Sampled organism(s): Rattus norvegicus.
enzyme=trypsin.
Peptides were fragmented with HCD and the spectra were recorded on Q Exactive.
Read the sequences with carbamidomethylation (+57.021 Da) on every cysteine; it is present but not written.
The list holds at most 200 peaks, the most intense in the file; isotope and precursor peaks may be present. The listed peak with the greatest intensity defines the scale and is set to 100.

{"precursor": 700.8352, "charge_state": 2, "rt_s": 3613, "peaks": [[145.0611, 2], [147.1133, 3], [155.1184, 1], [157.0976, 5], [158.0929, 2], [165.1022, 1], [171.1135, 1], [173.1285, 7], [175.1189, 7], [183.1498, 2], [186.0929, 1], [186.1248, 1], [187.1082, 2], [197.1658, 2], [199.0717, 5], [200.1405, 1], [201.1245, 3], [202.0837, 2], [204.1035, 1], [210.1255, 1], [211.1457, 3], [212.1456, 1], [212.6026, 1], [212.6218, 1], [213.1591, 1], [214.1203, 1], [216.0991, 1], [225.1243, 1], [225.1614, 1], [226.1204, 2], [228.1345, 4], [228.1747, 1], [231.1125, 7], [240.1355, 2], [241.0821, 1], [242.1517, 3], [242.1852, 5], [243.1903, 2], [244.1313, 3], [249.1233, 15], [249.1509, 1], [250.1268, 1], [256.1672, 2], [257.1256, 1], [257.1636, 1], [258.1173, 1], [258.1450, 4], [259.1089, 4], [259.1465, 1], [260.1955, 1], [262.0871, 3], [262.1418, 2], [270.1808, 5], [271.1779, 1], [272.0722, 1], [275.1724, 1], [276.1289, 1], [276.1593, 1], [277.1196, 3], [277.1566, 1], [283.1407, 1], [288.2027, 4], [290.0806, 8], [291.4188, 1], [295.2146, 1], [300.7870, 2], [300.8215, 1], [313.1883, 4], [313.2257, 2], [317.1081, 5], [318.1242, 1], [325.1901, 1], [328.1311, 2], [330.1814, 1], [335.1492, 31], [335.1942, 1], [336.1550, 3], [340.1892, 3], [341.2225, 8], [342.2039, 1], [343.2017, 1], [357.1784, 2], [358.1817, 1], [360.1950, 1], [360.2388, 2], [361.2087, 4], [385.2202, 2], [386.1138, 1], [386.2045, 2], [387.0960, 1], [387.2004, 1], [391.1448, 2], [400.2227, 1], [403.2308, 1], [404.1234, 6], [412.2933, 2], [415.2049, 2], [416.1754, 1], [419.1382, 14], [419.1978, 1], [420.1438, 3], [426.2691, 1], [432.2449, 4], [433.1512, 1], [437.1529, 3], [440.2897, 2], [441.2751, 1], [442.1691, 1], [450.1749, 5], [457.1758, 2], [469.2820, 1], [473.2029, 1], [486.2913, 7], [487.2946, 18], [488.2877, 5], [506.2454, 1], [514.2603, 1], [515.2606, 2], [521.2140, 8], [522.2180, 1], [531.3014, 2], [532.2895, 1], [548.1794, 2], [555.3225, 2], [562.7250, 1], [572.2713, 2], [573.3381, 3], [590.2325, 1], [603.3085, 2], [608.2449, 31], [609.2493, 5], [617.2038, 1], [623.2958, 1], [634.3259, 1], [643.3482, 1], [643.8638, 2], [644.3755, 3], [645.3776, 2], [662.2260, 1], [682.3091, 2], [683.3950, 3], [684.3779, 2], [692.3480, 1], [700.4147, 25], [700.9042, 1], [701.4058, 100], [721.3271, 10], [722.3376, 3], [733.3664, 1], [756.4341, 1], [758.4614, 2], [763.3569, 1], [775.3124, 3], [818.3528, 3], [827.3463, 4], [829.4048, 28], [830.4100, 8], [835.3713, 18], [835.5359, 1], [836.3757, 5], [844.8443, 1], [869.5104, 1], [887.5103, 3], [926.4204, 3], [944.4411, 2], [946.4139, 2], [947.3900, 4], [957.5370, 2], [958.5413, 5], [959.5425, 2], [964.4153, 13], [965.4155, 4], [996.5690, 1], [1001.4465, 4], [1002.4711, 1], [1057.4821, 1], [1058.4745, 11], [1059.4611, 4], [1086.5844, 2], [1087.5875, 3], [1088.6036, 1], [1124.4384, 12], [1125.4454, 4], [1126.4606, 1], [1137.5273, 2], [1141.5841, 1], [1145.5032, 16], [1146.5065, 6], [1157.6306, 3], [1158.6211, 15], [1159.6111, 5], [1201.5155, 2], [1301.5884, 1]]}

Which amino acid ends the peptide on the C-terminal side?
Residue: arginine (R).

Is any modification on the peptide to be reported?
The answer is no.

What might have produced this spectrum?
VGVSGGDPEDAEIR
Match confidence: secure

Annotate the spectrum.
175.12	y1
288.20	y2
488.29	y4
603.31	y5
829.40	y7
415.20	y7(2+)
944.44	y8
1001.45	y9
1058.47	y10
1145.50	y11
1301.59	y13
157.10	b2
256.17	b3
343.20	b4
400.22	b5
572.27	b7
158.09	y1-17
271.18	y2-17
926.42	y8-18
325.19	b4-18
228.17	a3
830.41	y7 M+1
1146.51	y11 M+1
Probable second peptide in the scan: LKAEAELLQQQK (2+), giving y1 147.11, b2 242.19, y2 275.17, b3 313.23, y3 403.23, y5 644.38, y8 957.54, b9 996.57, y9 1086.58